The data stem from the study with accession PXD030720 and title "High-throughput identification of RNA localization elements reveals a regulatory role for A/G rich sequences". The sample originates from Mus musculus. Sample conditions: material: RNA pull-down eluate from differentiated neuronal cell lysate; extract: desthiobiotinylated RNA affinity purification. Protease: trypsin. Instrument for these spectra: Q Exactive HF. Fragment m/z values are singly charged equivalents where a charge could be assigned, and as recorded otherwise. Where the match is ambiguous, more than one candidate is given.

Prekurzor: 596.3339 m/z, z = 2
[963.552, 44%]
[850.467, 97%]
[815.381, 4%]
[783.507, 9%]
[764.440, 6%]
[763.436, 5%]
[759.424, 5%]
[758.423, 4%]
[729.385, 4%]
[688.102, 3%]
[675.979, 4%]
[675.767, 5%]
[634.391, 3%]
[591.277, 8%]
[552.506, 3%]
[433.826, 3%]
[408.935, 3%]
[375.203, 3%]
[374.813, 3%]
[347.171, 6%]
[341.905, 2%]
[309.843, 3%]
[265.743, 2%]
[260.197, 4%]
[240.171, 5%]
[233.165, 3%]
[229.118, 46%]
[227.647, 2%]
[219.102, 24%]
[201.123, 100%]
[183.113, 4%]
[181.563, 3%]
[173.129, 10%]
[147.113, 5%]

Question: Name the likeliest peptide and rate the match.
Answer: DLLSEFNLLK (prob. 99%)

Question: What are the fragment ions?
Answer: 147.113 [y1], 201.123 [a2], 229.118 [b2], 260.197 [y2], 375.203 [internal FNL], 634.391 [y5], 763.436 [y6], 850.467 [y7], 963.552 [y8]

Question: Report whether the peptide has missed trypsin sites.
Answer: Zero.

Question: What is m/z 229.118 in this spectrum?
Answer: The signal at m/z 229.118 corresponds to b2, namely the first 2 residues (DL), charge 1+.

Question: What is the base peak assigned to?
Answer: It is a2 at m/z 201.123: the first 2 residues (DL), charge 1+, minus CO.

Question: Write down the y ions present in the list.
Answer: y1, y2, y5, y6, y7 and y8.